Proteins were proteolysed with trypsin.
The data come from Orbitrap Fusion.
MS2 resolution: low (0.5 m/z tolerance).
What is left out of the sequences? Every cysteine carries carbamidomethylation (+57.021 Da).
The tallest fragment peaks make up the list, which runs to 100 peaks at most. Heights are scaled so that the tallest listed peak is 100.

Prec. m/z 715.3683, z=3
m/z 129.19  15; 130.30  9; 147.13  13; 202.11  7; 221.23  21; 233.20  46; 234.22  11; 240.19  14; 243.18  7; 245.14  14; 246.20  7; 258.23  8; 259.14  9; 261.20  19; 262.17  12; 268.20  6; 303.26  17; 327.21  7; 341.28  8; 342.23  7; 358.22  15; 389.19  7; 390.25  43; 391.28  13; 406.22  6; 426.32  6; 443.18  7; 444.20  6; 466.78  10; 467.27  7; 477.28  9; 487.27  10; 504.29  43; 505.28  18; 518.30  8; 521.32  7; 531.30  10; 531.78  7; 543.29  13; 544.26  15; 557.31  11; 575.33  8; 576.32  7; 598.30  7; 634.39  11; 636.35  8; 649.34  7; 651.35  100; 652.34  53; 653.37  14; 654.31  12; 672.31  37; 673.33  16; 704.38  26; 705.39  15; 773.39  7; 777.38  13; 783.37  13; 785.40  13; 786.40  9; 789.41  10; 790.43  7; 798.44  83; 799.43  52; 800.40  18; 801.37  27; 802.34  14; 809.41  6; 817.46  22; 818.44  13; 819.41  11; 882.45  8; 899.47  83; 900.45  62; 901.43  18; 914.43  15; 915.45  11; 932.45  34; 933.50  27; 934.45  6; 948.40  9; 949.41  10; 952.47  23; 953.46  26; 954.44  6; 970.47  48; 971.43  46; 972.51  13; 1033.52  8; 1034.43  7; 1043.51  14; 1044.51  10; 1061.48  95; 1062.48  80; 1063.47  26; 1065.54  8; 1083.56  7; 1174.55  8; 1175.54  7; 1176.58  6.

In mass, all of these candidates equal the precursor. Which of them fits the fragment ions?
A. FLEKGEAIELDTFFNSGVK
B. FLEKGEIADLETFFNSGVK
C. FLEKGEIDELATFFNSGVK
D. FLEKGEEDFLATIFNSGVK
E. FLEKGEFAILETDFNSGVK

Option C, FLEKGEIDELATFFNSGVK. The b and y ion matches total 13 for A, 14 for B, 21 for C, 12 for D and 12 for E.

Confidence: 0.99
Matched peaks:
  147.13 y1
  303.26 y3
  504.29 y5
  651.35 y6
  798.44 y7
  899.47 y8
  970.47 y9
  1083.56 y10
  785.40 y14²⁺
  261.20 b2
  518.30 b4
  575.33 b5
  704.38 b6
  817.46 b7
  932.45 b8
  466.78 b8²⁺
  1061.48 b9
  531.30 b9²⁺
  1174.55 b10
  487.27 y5-NH3
  882.45 y8-NH3
  952.47 y9-H2O
  953.46 y9-NH3
  1065.54 y10-H2O
  243.18 b2-H2O
  557.31 b5-H2O
  914.43 b8-H2O
  1043.51 b9-H2O
  233.20 a2
  390.25 y4 or b3
  505.28 y5+i
  652.34 y6+i
  705.39 b6+i
  799.43 y7+i
  818.44 b7+i
  954.44 y9-NH3+i
  1044.51 b9-H2O+i
  1062.48 b9+i
  1175.54 b10+i